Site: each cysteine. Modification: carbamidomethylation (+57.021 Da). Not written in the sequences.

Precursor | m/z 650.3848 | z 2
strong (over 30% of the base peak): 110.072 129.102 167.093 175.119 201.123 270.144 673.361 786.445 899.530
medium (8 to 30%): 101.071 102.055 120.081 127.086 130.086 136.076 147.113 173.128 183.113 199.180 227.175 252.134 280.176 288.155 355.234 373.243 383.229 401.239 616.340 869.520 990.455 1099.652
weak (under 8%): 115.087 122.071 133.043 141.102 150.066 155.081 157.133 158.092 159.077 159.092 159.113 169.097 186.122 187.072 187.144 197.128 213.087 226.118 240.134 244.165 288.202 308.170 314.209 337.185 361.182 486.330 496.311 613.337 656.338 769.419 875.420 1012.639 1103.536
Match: LSSLIIGPSKER, probability 99%
Modifications: none
Elemental formula: C57H102N16O18
Error: -0.6 ppm
Source protein: La-related protein 4B (LARP4B, Q92615)
Species: Homo sapiens
Observed mass: 1298.755 Da
Annotated peaks: immonium E (102.055), GP-CO internal (127.086), GP internal (155.081), y1-NH3 (158.092), a2 (173.128), y1 (175.119), b2-H2O (183.113), LI-CO internal (199.180), b2 (201.123), LI internal (227.175), b3-H2O (270.144), b3 (288.155), SLI internal (314.209), y6²⁺ (337.185), a4 (373.243), b4-H2O (383.229), b4 (401.239), b5-H2O (496.311), y5 (616.340), y6-NH3 (656.338), y6 (673.361), y7-NH3 (769.419), y7 (786.445), y8 (899.530), y10 (1099.652)

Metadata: Sample organism: Homo sapiens. Sample details: strain: ZR-75-1; material: cultured breast cancer cells; health: breast carcinoma cell line; method: label-free LC-MS/MS, Q Exactive. Digested with trypsin. For these spectra the fragmentation method was HCD.